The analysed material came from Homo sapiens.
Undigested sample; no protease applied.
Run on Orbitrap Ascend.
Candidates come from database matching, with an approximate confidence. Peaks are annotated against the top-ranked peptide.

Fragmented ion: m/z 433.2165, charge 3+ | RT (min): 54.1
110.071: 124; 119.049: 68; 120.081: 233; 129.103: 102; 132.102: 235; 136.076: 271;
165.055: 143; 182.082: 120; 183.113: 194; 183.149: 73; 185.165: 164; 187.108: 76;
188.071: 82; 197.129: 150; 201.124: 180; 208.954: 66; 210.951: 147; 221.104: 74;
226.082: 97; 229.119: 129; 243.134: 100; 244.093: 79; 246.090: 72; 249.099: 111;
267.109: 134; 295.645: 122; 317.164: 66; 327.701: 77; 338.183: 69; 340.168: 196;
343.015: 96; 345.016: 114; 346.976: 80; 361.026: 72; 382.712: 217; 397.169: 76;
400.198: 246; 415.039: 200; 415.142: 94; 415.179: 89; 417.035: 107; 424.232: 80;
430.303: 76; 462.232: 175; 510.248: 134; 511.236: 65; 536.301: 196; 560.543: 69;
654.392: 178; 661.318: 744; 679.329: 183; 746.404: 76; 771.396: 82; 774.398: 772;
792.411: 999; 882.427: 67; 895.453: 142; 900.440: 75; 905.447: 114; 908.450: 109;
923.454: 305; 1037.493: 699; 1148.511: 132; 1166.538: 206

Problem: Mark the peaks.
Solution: 132.102 (y1 +I), 267.109 (b2 +EH), 679.329 (b6), 340.168 (b6 2+), 792.411 (b7 +L), 923.454 (b8 +M), 462.232 (b8 2+), 1037.493 (b9 +N), 1166.538 (b10 +E), 243.134 (y2-H2O), 249.099 (b2-H2O), 295.645 (b5-H2O 2+), 661.318 (b6-H2O), 774.398 (b7-H2O), 905.447 (b8-H2O), 510.248 (b9-H2O 2+), 895.453 (a8), 226.082 (int. NE-H2O), 244.093 (int. NE), 246.090 (int. MN), 110.071 (imm H)

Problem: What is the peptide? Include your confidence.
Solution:
1. EHQRGALMNEI, almost certain

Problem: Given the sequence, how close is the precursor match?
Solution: Theory gives m/z 433.2154; the error is then +2.5 ppm.

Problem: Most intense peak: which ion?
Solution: The peak at m/z 792.411 is the ion b7, which here means the first 7 residues (EHQRGAL), charge 1+.

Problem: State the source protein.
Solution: Rab GTPase-activating protein 1-like, isoform 10 (RABGAP1L, B7ZAP0), residues 206 to 216.

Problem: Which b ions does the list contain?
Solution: b2, b6, b7, b8, b9 and b10.